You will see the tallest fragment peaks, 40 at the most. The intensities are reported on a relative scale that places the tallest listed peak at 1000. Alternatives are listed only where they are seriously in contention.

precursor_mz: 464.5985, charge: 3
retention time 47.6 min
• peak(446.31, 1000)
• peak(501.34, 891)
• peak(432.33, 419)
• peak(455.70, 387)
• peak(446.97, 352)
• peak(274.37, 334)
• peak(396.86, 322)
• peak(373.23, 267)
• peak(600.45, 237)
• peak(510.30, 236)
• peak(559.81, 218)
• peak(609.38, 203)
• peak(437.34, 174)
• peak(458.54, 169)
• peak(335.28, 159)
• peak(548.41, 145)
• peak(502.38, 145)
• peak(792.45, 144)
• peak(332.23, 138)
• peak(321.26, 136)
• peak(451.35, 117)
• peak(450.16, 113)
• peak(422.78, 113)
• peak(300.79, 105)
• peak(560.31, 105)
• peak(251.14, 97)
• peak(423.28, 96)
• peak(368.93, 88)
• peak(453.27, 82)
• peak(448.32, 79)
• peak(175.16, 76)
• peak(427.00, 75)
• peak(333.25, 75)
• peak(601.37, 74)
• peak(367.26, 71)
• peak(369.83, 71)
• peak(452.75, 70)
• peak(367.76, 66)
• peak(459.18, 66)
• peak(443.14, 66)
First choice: K(tmtpro)DDEVQVVR
Confidence: 0.90
Theoretical neutral mass: 1390.7741 Da | Precursor mass error: -0.3 ppm | Residues whose order the peaks leave open: K1-D2
Fragment ions:
y1 175.16
y4^2+ 251.14
y2 274.37
y5^2+ 300.79
b3^2+ 332.23
y3 373.23
b4^2+ 396.86
y7^2+ 422.78
b5-H2O^2+ 437.34
b5^2+ 446.31
y4 501.34
y4 13C 502.38
b6^2+ 510.30
b2 548.41
b7^2+ 559.81
y5 600.45
y5 13C 601.37
b8^2+ 609.38
b4 792.45

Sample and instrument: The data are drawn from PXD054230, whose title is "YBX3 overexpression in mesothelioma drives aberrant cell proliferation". The biological source of the sample is Homo sapiens. Conditions of this sample: material: cultured cells; extract: OOPS interface (RNA-bound proteins); mixed conditions: mesothelioma patient-derived cell lines 7T, 8T, 13T and healthy primary control cells. Digestion of the proteins employed trypsin. Which instrument and fragmentation? Orbitrap Fusion Lumos and CID. The fragment scans are low resolution (about ±0.5 m/z).